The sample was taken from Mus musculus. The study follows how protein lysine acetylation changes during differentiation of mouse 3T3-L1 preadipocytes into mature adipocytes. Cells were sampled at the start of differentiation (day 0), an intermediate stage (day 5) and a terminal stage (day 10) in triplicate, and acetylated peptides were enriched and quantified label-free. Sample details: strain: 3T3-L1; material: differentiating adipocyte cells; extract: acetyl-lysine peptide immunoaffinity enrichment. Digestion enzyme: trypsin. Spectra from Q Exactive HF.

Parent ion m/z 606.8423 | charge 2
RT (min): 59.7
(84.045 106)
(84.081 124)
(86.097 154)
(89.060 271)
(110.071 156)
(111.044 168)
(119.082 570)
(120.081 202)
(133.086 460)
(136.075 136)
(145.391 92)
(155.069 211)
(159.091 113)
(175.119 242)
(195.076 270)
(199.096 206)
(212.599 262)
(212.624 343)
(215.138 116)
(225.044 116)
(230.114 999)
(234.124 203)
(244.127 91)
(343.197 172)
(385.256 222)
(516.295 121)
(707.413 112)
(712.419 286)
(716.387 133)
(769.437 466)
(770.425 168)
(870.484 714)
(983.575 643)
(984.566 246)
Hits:
1. TQLTGPVMPIR | 0.99
PTMs: none
Calculated monoisotopic mass: 1211.6696 Da
Mass error: +0.3 ppm
Share of listed intensity explained: 48%
Backbone bonds with an ion: 7 of 10
Protein: Large ribosomal subunit protein eL13 (Rpl13, P47963)
Protein's organism: Mus musculus
Measured neutral mass: 1211.670 Da
Cleavage: one end was not made by the enzyme
Peak labels:
ion	m/z
Q-NH3 immonium	84.045
L/I immonium	86.097
y1	175.119
LT internal	215.138
b2	230.114
b3	343.197
y3	385.256
y4	516.295
y6	712.419
y7	769.437
y8	870.484
y9	983.575